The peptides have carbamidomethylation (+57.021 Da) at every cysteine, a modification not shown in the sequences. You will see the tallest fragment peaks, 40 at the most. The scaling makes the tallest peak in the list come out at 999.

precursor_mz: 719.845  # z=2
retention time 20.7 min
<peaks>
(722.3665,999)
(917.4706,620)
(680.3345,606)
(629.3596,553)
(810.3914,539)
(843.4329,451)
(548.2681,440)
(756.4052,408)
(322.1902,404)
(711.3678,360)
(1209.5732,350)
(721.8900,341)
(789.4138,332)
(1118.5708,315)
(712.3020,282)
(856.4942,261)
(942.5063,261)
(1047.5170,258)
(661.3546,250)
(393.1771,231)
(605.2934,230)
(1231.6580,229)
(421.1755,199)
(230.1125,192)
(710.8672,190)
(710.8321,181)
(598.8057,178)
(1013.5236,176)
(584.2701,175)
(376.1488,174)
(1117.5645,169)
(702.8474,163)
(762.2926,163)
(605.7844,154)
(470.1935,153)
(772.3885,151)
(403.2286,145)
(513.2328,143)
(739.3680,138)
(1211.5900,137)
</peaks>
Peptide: TQYEQQLSEANK, probability 99%
PTMs: none | Formula: C60H95N17O24 | Share of listed intensity explained: 29% | Cleavages seen: 6 of 11 | Protein match: FYVE-type domain-containing protein (EDS130_LOCUS25116, A0A814WBX7)
Annotated peaks: b2 230.1125 | b3-NH3 376.1488 | b3 393.1771 | int QYE 421.1755 | y5 548.2681 | y10++ 605.2934 | y6 661.3546 | parent-H2O++ 710.8321 | y7-NH3 772.3885 | y7 789.4138 | y8 917.4706 | y10 1209.5732

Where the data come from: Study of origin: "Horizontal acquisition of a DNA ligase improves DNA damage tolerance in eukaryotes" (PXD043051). The sample was obtained from Adineta vaga. Recorded for this sample: material: whole animal soluble protein extract. Proteins were subjected to digestion with trypsin. Note that the instrument was timsTOF Pro.